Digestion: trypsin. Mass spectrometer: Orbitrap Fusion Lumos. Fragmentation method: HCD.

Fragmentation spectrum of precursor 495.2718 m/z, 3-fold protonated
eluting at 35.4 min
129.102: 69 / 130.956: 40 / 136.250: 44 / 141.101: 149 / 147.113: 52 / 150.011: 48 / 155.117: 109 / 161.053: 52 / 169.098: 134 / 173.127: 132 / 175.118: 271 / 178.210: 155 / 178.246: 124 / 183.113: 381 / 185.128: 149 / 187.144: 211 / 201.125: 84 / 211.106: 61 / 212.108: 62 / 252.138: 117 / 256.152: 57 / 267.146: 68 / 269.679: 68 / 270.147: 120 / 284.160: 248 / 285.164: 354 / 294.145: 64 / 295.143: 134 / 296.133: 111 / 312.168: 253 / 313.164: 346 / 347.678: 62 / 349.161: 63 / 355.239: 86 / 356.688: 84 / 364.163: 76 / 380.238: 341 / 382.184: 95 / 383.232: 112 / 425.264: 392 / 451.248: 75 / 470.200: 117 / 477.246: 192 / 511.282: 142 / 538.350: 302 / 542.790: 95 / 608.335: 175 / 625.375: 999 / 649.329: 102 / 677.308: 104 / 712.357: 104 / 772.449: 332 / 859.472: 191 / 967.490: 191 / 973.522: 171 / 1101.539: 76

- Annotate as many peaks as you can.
    625.38 y5
  425.26 y3
  183.11 SL-H2O internal
  772.45 y6
  538.35 y4
  175.12 y1
  859.47 y7
  973.52 y8
  141.10 a2
  511.28 b5
  169.10 b2
  173.13 SL-CO internal
  270.15 b3
  252.14 b3-H2O
  383.23 b4
  712.36 b7
  542.79 y9-NH3²⁺
  201.13 SL internal
  269.68 y4²⁺

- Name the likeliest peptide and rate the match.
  {"PATIQNSFSLIHR": "99%"}

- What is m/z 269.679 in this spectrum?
  The ion at m/z 269.679 is y4²⁺, corresponding to the last 4 residues (LIHR), charge 2+.

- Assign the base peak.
  m/z 625.375 is labelled y5, which refers to the last 5 residues (SLIHR), charge 1+.

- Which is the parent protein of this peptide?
  Uncharacterized protein (I4F81_002290, A0ACC3BNZ1, Pyropia yezoensis), residues 291 to 303.

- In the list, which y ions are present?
  y1, y3, y4, y5, y6, y7 and y8.